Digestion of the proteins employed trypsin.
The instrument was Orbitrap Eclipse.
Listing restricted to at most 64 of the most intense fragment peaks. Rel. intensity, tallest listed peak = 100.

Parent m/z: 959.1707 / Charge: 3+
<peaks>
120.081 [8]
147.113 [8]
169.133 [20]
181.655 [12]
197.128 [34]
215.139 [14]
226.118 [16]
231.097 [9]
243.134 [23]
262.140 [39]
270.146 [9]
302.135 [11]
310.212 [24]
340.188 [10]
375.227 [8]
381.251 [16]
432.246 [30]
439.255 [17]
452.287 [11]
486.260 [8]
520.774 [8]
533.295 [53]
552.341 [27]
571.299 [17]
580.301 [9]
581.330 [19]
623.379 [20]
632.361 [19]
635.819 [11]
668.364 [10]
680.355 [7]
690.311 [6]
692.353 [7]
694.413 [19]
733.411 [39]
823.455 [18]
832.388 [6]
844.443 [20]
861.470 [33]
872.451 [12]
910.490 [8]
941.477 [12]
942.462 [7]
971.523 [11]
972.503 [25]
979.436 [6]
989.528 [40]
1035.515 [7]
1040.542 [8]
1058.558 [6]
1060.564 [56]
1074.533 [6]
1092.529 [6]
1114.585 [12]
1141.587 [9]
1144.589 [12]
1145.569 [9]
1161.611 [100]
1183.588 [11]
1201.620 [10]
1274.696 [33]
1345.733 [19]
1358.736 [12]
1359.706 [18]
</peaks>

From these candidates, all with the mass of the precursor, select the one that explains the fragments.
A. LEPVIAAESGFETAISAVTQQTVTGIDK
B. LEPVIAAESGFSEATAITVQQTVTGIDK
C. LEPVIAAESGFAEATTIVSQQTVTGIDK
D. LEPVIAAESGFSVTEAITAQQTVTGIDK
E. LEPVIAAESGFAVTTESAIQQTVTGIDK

Option D.

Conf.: 99%
Ion assignments: y1 147.11, y2 262.14, y3 375.23, y4 432.25, y5 533.30, y6 632.36, y7 733.41, y8 861.47, y9 989.53, y10 1060.56, y11 1161.61, y12 1274.70, y13 1345.73, b2 243.13, b3 340.19, b4 439.26, b5 552.34, b6 623.38, b7 694.41, b8 823.46, b9 910.49, b11 1114.59, b12 1201.62, y8-NH3 844.44, y9-H2O 971.52, y9-NH3 972.50, y9-H2O(2+) 486.26, y11-NH3 1144.59, a2 215.14, internal PV-CO 169.13, internal PV 197.13, internal TE 231.10, internal TEA 302.14, internal PVI 310.21, internal PVIA 381.25, internal PVIAA 452.29, internal PVIAAE 581.33, imm(F) 120.08